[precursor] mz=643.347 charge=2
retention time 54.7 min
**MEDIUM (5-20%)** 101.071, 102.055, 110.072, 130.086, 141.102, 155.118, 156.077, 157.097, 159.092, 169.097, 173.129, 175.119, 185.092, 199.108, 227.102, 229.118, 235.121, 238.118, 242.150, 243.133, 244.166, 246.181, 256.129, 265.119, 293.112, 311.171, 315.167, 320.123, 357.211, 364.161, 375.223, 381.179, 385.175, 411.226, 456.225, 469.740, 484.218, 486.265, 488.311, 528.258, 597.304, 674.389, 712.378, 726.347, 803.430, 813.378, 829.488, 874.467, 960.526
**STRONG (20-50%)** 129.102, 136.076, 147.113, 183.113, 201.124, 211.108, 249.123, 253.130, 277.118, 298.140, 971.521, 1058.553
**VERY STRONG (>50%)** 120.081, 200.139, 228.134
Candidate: NLSPAEWIEVK
Confidence: 0.99
Modifications: none
Intensity explained: 45%
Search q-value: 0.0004
Source protein: Nuclear pore complex protein Nup160 homolog (Nup160, Q9VKJ3)
Taxon: Drosophila melanogaster
Neutral mass: 1284.679 Da
Residues whose order the peaks leave open: N1-L2
Peaks accounted for: 147.113 = y1, 246.181 = y2, 375.223 = y3, 488.311 = y4, 674.389 = y5, 803.430 = y6, 874.467 = y7, 971.521 = y8, 486.265 = y8 2+, 1058.553 = y9, 228.134 = b2, 315.167 = b3, 129.102 = y1-H2O, 130.086 = y1-NH3, 357.211 = y3-H2O, 211.108 = b2-NH3, 298.140 = b3-NH3, 200.139 = a2, 238.118 = SPA-H2O internal, 256.129 = SPA internal, 385.175 = SPAE internal, 484.218 = PAEW internal, 597.304 = PAEWI internal, 726.347 = PAEWIE internal, 102.055 = imm. E, 159.092 = imm. W

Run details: The analysed material came from Drosophila melanogaster. Experimental condition: strain: w1118; material: ovary; genotype: wild type (control); time: 3-5 days old; treatment: Nxf3 immunoprecipitation; extract: anti-Nxf3 immunoprecipitate, on-bead trypsin digest. Cleavage enzyme: trypsin. MS/MS on Q Exactive HF, fragmentation by HCD.